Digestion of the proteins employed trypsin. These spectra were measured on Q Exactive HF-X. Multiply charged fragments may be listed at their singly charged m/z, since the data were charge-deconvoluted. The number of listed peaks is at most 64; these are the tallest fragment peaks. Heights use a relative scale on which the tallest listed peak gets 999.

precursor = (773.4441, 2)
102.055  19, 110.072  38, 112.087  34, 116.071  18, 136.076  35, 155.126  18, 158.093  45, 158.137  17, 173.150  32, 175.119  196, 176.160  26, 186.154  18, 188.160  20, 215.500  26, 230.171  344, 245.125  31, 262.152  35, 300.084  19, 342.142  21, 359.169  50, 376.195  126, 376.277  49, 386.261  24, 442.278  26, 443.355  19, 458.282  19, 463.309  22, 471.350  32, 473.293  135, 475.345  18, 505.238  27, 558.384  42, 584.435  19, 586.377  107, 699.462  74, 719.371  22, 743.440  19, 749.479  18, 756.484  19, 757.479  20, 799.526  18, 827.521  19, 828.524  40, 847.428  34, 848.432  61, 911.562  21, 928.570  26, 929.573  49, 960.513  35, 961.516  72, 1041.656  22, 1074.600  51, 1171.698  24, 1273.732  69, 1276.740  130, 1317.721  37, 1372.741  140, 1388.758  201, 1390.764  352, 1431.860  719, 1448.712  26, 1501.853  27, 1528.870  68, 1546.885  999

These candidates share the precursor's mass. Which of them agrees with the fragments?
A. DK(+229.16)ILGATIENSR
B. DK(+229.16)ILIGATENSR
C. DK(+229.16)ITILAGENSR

Option: A; peptide: DK(+229.16)ILGATIENSR. Count of matched b and y ions: 14 for A, 10 for B and 8 for C.

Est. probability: 0.99
Fragment assignments: {"102.055": "E immonium", "112.087": "R-NH3 immonium", "158.093": "y_1-NH3", "175.119": "y_1", "230.171": "cleaved tag", "245.125": "y_2-NH3", "262.152": "y_2", "359.169": "y_3-NH3", "376.195": "y_3", "473.293": "b_2", "505.238": "y_4", "558.384": "a_3", "584.435": "internal K(+229.16)IL", "586.377": "b_3", "699.462": "b_4", "719.371": "y_6", "756.484": "b_5", "799.526": "a_6", "827.521": "b_6", "847.428": "y_8", "928.570": "b_7", "960.513": "y_9", "1041.656": "b_8"}